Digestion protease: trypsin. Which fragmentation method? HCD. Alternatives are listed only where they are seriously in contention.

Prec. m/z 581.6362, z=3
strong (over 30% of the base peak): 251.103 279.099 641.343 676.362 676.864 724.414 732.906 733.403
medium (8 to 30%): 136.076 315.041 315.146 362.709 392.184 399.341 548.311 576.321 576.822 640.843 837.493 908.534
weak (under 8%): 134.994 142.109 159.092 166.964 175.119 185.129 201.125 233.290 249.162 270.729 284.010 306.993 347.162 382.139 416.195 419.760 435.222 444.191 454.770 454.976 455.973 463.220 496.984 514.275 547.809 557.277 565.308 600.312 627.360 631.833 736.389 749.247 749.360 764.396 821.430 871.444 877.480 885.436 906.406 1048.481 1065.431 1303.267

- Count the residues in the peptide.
  The peptide has 15 residues.

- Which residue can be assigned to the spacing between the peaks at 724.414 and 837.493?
  The gap equals 113.079 and corresponds to leucine or isoleucine (L/I), which has a residue mass of 113.084.

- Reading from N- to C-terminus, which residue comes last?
  Arginine [R].

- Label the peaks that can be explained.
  {"136.076": "immonium Y", "159.092": "immonium W", "175.119": "y1", "185.129": "int LA", "251.103": "a2", "279.099": "b2", "315.146": "int GWA", "362.709": "y6 2+", "392.184": "b3", "435.222": "a4", "444.191": "int AEGW", "454.770": "y8 2+", "463.220": "b4", "514.275": "y4", "547.809": "y9 2+", "576.321": "y10 2+", "576.822": "y10 2+ isotope", "627.360": "y5", "631.833": "y11-H2O 2+", "640.843": "y11 2+", "676.362": "y12 2+", "676.864": "y12 2+ isotope", "724.414": "y6", "732.906": "y13 2+", "837.493": "y7", "906.406": "b8", "908.534": "y8"}

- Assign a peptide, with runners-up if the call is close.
  N[Deamidated]YLAEGWALPITHTR
Estimated confidence: 0.99

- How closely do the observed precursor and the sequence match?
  +4.6 ppm, based on a calculated m/z of 581.6335.

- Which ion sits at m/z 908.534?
  For m/z 908.534, the assignment is y8: the last 8 residues (ALPITHTR), charge 1+.

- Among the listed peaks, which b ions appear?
  b2, b3, b4 and b8.

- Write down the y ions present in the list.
  y1, y4, y5, y6, y7, y8, y9, y10, y11, y12 and y13.